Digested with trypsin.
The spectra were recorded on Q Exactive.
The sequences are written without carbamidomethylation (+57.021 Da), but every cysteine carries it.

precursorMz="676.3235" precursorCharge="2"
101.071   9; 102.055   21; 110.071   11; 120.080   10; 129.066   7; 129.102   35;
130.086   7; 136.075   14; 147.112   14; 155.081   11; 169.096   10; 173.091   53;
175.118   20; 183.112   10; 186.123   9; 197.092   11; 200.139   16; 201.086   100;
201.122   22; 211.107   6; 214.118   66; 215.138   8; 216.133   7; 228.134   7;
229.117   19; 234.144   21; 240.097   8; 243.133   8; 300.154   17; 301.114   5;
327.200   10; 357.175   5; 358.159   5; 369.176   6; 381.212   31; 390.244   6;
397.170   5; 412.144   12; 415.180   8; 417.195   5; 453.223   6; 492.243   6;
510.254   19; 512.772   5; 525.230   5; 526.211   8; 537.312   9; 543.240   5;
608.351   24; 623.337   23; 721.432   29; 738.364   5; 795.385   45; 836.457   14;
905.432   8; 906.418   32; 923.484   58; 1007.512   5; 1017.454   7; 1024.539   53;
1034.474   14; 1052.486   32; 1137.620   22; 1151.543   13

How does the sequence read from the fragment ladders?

Neutral precursor mass: 1350.632 Da, from m/z 676.3235 at charge 2+.

y ions, from the C-terminus, starting at water plus a proton (19.018):
y1 147.112: +128.094 = K
y2 234.144: +87.032 = S
y3 381.212: +147.068 = F
y4 510.254: +129.042 = E
y5 623.337: +113.083 = L/I
y6 738.364: +115.027 = D
y7 795.385: +57.021 = G
y9 1052.486: +257.101 = a gap (could be A + W, or C(+57.02) + P, or E + Q, in either order)
y10 1151.543: +99.057 = V
How far from the last y ion to MH+? 200.10 = a gap (could be A + E, or L/I + S, or T + V, in either order)

For the b series, read from the N-terminus and start from a proton (1.007):
b2 201.086: +200.079 = a gap (could be A + E, in either order)
b3 300.154: +99.068 = V

Combined: (200.079 Da)V(257.101 Da)GDLEFSK. These steps give only the mass of each gap. L is written for L/I.

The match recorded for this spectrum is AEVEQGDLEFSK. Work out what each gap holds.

200.079 Da is AE, whose residues add up to 200.080.
257.101 Da is EQ, whose residues add up to 257.101.
The whole peptide comes to 1350.630 Da, against 1350.632 measured.

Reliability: 0.99
Identified fragments:
101.071,immonium Q
102.055,immonium E
120.080,immonium F
129.102,y1-H2O
130.086,y1-NH3
147.112,y1
173.091,a2
201.086,b2
201.122,int. EV-CO
211.107,int. EV-H2O
215.138,int. LE-CO
216.133,y2-H2O
229.117,int. EV
234.144,y2
243.133,int. LE
300.154,b3
301.114,int. QGD
357.175,int. VEQ
358.159,int. EVE
381.212,y3
415.180,int. GDLE
453.223,y8-H2O^2
492.243,y4-H2O
510.254,y4
623.337,y5
738.364,y6
795.385,y7
905.432,y8-H2O
906.418,y8-NH3
1034.474,y9-H2O
1052.486,y9
1151.543,y10